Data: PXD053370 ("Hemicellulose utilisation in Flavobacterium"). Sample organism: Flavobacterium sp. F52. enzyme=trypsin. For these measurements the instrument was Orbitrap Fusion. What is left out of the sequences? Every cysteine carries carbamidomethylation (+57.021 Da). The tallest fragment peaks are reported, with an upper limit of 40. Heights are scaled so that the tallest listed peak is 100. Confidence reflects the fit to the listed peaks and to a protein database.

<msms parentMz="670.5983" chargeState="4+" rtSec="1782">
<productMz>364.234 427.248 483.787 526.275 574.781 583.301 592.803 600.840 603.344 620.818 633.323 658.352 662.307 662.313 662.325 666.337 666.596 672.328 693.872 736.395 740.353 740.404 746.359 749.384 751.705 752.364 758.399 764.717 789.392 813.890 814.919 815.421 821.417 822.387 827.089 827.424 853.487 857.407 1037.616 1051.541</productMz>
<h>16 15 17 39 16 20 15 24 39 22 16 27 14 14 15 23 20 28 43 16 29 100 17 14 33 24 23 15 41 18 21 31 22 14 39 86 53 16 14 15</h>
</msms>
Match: SILLHKEDN[Deamidated]NQADYAIIHNTLQK
Match probability: 0.85
Molecular formula: C117H187N33O39
Precursor error: -0.9 ppm
Explained intensity: 74%
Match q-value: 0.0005
Protein: DNA-directed RNA polymerase subunit beta (rpoB, A0A444W1D3)
Order not fixed by the main ion series: S1-I2, H5-N9, N19-T20, L21-K23
Marked peaks: 364.234 (internal LLH) | 427.248 (y7++) | 483.787 (y8++) | 526.275 (b9++) | 574.781 (b10-NH3++) | 583.301 (b10++) | 600.840 (y10++) | 603.344 (y5) | 658.352 (y11++) | 666.337 (parent-NH3++++) | 693.872 (y12++) | 740.353 (b13++) | 740.404 (y6) | 749.384 (y13-NH3++) | 751.705 (y19+++) | 764.717 (b20+++) | 789.392 (y20+++) | 814.919 (y14++) | 815.421 (y14++ iso1) | 827.089 (y21+++) | 827.424 (y21+++ iso1) | 853.487 (y7) | 857.407 (b15++) | 1037.616 (y9) | 1051.541 (b9)